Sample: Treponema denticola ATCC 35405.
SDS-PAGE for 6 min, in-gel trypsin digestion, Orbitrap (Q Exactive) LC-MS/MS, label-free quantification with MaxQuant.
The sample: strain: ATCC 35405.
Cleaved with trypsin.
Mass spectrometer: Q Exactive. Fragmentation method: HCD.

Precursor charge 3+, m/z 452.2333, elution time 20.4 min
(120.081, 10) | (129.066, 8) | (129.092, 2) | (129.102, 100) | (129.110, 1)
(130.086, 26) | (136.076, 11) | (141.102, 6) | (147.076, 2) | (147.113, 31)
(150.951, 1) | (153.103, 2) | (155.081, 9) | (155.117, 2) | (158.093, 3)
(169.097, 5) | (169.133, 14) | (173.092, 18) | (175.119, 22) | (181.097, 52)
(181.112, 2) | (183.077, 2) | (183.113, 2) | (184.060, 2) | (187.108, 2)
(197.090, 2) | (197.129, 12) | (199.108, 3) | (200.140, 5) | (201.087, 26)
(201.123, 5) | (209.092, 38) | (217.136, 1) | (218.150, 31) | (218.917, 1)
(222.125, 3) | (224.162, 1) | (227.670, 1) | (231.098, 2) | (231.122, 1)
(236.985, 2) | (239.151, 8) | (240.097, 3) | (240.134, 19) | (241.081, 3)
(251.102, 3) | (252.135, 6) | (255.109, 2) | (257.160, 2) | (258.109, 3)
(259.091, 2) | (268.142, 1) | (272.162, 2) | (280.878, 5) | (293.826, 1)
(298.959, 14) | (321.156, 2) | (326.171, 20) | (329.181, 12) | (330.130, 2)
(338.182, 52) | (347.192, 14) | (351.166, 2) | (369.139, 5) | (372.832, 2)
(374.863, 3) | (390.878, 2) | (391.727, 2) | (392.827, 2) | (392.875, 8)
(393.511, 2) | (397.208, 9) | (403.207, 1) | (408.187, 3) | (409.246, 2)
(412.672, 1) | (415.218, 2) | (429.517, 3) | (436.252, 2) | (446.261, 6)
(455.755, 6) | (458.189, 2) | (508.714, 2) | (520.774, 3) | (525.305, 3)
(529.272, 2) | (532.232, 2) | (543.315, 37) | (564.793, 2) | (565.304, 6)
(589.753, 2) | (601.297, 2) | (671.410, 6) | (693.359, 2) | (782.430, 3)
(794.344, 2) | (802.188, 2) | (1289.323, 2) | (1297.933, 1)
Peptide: EPAEEQKPVEAK
Confidence in the match: secure
Calculated monoisotopic mass: 1353.6776 Da; Precursor error: +0.3 ppm; Share of listed intensity explained: 46%; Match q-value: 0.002; Neutral mass: 1353.678 Da; Order not fixed by the main ion series: E1-P2, A3-Q6
Marked peaks:
* 147.113 = y1
* 218.150 = y2
* 347.192 = y3
* 446.261 = y4
* 543.315 = y5
* 272.162 = y5++
* 671.410 = y6
* 564.793 = y10++
* 129.102 = y1-H2O
* 130.086 = y1-NH3
* 200.140 = y2-H2O
* 201.123 = y2-NH3
* 329.181 = y3-H2O
* 525.305 = y5-H2O
* 391.727 = y7-NH3++
* 455.755 = y8-H2O++
* 520.774 = y9-NH3++
* 209.092 = b2-H2O
* 199.108 = a2
* 326.171 = int PVE
* 330.130 = int AEE
* 397.208 = int PVEA
* 458.189 = int AEEQ